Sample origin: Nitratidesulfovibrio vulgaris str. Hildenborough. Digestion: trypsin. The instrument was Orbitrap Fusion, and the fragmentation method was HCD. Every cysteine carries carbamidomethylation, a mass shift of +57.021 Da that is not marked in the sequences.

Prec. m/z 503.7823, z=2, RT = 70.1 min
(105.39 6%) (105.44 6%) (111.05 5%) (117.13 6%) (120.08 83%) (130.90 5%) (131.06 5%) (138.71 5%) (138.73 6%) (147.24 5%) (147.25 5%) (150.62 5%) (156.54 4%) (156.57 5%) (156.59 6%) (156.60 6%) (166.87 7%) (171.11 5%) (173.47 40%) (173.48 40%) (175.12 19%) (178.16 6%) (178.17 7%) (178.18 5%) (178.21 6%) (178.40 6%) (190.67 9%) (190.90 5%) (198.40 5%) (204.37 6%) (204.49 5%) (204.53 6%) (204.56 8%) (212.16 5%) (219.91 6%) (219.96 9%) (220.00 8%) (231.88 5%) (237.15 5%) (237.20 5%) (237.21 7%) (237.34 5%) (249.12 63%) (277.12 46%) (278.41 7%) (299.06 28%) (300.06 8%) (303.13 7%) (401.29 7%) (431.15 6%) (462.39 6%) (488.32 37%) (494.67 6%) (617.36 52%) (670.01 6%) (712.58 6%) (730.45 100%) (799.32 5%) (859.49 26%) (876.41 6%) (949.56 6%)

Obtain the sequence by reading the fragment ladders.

Since the precursor at m/z 503.7823 has charge 2+, its neutral mass is 1005.550 Da.

Reading the y ions from the C-terminus, with water plus a proton (19.018) as the start:
y1 175.12: +156.10 = R
y3 401.29: +226.17 = tentatively L/I + L/I
y4 488.32: +87.03 = S
y5 617.36: +129.04 = E
y6 730.45: +113.09 = L/I
y7 859.49: +129.04 = E
Remaining mass between the last y ion and MH+: 147.07 = F

Sequence with mass gaps: FELES<226.17>R. L is written for L/I.

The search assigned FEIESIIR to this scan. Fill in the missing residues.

II weighs 226.168, for the gap of 226.17.
Peptide mass: 1005.549 Da (calculated).

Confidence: 0.99
Peak annotations: 175.12 -> y1 +R; 401.29 -> y3 +II; 488.32 -> y4 +S; 617.36 -> y5 +E; 730.45 -> y6 +I; 859.49 -> y7 +E; 277.12 -> b2 +FE; 249.12 -> a2; 120.08 -> immonium F